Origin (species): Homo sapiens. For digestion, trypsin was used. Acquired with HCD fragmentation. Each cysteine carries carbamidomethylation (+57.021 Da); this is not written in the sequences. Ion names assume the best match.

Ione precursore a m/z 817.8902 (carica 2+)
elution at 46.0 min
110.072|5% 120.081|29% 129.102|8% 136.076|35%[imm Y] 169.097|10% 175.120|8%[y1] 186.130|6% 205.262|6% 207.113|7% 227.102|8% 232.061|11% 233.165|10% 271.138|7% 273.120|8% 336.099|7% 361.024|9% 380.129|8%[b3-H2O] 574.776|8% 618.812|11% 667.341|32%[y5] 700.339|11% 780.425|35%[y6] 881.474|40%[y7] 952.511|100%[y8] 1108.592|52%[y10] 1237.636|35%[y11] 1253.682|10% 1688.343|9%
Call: YSM[Oxidation]EGVATILYESR
Conf.: firm
Elemental formula: C71H111N17O25S
Mass error: +0.0 ppm
Source protein: Cytochrome P450 27C1 (CYP27C1, Q4G0S4)
Position in protein: 226-239
Taxon: Homo sapiens
Neutral mass: 1633.766 Da